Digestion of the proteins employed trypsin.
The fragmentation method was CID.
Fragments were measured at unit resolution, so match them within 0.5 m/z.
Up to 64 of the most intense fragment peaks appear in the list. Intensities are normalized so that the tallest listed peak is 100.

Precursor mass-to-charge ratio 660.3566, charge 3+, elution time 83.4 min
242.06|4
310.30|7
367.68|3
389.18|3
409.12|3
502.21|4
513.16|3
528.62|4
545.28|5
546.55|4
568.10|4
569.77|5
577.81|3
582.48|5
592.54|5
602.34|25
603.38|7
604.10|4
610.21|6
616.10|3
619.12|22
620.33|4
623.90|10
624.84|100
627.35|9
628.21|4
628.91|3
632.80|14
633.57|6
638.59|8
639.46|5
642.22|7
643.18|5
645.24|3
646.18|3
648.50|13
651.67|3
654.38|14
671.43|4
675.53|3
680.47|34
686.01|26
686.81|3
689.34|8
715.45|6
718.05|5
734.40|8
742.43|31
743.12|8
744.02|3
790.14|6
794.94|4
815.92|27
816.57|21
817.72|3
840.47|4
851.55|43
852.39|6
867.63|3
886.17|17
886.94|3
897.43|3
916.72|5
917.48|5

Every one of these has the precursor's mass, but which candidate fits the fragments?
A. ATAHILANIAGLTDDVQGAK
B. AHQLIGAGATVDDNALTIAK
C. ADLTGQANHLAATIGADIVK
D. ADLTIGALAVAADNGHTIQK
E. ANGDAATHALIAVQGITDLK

(C)

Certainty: 99%
Peak annotations: y5 (545.28), y6 (602.34), y6 iso1 (603.38), b13-H2O^2 (623.90), b13^2 (632.80), parent-H2O^3 (654.38), b14-H2O^2 (680.47), y7 (715.45), y8 (816.57), y8 iso1 (817.72), y17^2 (840.47)